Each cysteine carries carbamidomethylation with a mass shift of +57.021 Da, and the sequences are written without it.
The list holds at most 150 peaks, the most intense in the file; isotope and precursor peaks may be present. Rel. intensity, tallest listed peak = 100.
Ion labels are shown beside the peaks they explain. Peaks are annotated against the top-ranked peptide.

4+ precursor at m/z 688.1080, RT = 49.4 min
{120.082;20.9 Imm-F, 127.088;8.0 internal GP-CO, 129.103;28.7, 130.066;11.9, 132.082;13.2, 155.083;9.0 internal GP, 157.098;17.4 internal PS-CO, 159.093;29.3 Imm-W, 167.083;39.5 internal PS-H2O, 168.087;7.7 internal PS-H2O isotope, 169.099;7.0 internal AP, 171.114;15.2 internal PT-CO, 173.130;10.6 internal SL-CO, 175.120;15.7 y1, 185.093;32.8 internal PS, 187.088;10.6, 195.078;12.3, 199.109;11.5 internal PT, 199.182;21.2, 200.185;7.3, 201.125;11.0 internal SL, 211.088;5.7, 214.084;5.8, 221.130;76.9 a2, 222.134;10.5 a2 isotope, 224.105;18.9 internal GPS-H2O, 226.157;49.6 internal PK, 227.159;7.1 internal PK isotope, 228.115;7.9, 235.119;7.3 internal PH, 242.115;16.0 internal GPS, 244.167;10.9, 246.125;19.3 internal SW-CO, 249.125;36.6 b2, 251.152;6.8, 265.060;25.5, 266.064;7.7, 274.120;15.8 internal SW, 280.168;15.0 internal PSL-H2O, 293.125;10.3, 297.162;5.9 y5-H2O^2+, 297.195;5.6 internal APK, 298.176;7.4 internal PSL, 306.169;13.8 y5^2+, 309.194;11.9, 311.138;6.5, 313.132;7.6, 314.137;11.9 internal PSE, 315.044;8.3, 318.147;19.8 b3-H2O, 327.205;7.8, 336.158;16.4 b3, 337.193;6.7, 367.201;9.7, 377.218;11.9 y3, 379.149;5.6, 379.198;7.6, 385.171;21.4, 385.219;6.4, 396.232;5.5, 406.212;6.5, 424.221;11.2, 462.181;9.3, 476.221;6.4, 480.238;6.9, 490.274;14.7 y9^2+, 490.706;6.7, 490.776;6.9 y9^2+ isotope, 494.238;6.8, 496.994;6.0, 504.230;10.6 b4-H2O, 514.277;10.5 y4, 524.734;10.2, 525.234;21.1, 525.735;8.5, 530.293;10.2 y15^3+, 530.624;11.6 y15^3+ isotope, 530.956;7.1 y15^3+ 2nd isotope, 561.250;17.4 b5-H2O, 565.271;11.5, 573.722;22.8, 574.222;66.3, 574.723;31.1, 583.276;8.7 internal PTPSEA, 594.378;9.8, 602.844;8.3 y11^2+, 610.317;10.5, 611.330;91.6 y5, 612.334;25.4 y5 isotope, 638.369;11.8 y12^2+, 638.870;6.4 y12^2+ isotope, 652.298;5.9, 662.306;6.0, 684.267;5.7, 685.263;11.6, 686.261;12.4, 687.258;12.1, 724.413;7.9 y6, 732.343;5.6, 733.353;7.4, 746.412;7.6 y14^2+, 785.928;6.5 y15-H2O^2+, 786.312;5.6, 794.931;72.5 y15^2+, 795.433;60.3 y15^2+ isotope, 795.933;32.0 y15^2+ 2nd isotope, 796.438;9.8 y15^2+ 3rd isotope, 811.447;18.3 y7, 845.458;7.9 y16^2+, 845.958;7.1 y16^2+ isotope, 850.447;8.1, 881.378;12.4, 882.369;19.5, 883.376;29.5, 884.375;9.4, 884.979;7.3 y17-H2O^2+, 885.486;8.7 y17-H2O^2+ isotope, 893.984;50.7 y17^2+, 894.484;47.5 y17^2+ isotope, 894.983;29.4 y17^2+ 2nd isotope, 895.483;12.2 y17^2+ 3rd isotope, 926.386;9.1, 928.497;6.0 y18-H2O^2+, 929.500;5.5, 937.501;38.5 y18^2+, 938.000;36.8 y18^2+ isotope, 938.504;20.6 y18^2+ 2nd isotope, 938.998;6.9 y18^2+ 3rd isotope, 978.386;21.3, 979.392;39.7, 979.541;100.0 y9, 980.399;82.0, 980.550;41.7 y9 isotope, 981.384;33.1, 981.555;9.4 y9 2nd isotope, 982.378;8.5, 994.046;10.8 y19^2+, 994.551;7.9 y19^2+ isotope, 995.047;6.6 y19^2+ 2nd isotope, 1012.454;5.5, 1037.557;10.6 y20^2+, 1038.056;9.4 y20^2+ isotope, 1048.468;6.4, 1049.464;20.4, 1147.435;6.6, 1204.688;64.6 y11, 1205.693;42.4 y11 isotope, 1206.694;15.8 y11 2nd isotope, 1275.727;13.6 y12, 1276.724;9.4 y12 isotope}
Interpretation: TFSWGPSLSPTPSEAPKPASLPHTTR, almost certain
Modifications: none
Monoisotopic mass: 2748.3871 Da
Precursor mass error: +5.7 ppm
Explained intensity: 64%
Backbone bonds with an ion: 18 of 25
From protein: Zinc finger protein 692 (ZNF692, Q9BU19)
Residues: 119-144
Stretches of unproven order: T1-F2, W4-P6, S13-E14, P16-K17, P18-A19

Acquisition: Taxonomy: Homo sapiens. Fragmentation was carried out by HCD.